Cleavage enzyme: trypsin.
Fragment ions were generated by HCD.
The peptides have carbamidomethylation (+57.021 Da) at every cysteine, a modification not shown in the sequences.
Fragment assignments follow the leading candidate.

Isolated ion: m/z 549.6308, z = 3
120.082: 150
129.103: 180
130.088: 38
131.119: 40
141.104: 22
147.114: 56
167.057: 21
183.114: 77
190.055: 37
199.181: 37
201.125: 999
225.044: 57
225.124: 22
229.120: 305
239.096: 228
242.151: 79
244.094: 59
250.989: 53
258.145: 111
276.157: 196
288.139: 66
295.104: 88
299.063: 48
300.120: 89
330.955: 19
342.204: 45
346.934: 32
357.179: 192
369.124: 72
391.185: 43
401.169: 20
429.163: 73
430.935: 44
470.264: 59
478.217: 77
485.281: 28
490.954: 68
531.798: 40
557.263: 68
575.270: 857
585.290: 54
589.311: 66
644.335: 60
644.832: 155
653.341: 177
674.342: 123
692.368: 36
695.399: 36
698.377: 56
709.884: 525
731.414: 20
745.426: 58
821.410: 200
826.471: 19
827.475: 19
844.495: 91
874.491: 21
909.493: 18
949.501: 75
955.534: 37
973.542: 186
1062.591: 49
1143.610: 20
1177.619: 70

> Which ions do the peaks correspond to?
147.114 -> y1+, 276.157 -> y2+, 391.185 -> y3+, 478.217 -> y4+, 575.270 -> y5+, 288.139 -> y5++, 674.342 -> y6+, 821.410 -> y7+, 949.501 -> y8+, 1062.591 -> y9+, 531.798 -> y9++, 1177.619 -> y10+, 589.311 -> y10++, 653.341 -> y11++, 709.884 -> y12++, 229.120 -> b2+, 342.204 -> b3+, 470.264 -> b4+, 585.290 -> b5+, 698.377 -> b6+, 826.471 -> b7+, 973.542 -> b8+, 129.103 -> y1-H2O+, 130.088 -> y1-NH3+, 258.145 -> y2-H2O+, 557.263 -> y5-H2O+, 644.335 -> y11-H2O++, 644.832 -> y11-NH3++, 955.534 -> b8-H2O+, 201.125 -> a2+, 242.151 -> int LQ, 244.094 -> int QD, 300.120 -> int PSD, 357.179 -> int LQD, 429.163 -> int PSDE, 120.082 -> Imm-F, 827.475 -> b7+ isotope

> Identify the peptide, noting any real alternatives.
DLLQDLKFVPSDEK
Reliability: 99%

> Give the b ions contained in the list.
b2, b3, b4, b5, b6, b7 and b8.

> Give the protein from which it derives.
Parafibromin (CDC73, Q6P1J9), residues 379 to 392.

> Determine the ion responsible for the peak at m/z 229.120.
The signal at m/z 229.120 corresponds to b2+, namely the first 2 residues (DL), charge 1+.

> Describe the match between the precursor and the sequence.
The m/z should be 549.6260 in theory, so the error is +8.7 ppm.